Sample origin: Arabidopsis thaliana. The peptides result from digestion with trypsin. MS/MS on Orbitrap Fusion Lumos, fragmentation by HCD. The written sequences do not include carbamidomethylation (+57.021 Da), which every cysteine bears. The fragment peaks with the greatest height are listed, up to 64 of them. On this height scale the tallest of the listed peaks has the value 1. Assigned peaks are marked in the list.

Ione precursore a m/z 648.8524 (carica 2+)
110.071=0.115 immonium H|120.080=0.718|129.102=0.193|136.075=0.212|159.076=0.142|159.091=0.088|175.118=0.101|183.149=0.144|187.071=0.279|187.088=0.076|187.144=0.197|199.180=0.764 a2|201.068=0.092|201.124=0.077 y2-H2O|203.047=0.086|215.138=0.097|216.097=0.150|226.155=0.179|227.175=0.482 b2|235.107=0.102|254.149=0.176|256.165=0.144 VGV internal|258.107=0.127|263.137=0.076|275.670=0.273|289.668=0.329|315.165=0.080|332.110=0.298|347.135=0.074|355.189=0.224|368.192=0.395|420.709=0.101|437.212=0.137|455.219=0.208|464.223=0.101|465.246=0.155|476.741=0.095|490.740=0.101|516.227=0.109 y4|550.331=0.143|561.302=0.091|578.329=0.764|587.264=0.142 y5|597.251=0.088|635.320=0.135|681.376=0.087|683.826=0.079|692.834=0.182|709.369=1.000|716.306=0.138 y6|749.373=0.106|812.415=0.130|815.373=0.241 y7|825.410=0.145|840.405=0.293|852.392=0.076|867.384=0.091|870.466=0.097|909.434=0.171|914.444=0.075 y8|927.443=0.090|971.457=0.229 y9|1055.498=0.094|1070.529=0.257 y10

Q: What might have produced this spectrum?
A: IIVGVVEACHSL (almost certain, 99%)